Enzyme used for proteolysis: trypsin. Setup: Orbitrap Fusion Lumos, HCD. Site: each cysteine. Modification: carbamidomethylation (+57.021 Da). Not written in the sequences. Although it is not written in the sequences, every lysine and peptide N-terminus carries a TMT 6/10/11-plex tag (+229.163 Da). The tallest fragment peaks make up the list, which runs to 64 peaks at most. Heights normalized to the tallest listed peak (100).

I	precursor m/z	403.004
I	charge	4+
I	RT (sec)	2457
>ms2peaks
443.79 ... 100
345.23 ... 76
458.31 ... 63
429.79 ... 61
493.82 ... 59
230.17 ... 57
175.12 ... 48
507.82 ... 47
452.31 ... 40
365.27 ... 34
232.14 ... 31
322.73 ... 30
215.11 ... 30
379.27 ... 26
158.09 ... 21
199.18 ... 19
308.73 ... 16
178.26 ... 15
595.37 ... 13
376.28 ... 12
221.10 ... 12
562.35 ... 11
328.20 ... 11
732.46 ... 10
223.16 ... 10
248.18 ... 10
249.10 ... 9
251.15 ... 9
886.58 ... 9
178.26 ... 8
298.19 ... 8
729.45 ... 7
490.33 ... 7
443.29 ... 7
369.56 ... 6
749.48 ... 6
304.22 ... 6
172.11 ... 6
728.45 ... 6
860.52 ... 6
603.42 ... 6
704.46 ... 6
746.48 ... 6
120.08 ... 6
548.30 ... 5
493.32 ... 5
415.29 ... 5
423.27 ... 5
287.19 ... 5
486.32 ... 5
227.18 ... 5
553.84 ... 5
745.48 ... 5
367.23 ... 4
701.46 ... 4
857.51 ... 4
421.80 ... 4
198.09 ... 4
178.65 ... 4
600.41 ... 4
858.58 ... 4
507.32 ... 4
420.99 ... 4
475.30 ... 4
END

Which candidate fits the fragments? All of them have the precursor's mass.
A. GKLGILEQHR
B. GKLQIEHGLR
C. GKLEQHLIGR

C.

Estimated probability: 0.99
Assignments:
y1: 175.12
y2: 232.14
y3: 345.23
y4: 458.31
y5: 595.37
y5²⁺: 298.19
b1: 287.19
b2²⁺: 322.73
b3²⁺: 379.27
b4: 886.58
b4²⁺: 443.79
b5²⁺: 507.82
y1-NH3: 158.09
y2-NH3: 215.11
y3-NH3: 328.20
a4: 858.58
int LI-CO: 199.18
int HL-CO: 223.16
int LI: 227.18
int HL: 251.15
int KLEQ: 728.45
cleaved tag: 230.17